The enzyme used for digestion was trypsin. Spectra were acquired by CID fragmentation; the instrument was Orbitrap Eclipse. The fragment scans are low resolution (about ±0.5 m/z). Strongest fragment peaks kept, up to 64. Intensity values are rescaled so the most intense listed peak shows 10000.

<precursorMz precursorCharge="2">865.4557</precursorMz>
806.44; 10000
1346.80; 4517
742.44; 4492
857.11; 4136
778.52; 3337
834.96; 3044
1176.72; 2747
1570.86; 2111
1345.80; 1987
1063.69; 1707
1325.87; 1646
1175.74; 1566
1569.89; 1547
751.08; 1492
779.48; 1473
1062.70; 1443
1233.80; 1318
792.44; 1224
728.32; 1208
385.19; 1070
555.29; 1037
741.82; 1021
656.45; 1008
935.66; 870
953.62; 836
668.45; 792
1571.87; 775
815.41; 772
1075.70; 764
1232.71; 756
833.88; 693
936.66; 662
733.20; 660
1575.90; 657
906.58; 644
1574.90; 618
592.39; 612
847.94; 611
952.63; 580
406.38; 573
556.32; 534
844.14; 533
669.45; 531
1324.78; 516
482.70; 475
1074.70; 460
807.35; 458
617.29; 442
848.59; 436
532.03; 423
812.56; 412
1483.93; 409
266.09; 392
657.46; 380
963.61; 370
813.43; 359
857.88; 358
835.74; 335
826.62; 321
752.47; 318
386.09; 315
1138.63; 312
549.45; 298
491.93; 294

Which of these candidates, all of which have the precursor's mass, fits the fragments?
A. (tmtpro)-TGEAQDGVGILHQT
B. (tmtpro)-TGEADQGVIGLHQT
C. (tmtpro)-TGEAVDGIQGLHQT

(tmtpro)-TGEADQGVIGLHQT, listed as B.

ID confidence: secure, 99%
Ions assigned: 385.19 y3, 386.09 y3 M+1, 406.38 b1, 555.29 y5, 592.39 b3, 668.45 y6, 778.52 b5, 779.48 b5 M+1, 906.58 b6, 935.66 y9-NH3 or a7, 952.63 y9, 963.61 b7, 1062.70 b8, 1138.63 y11, 1175.74 b9, 1232.71 b10, 1324.78 y13, 1345.80 b11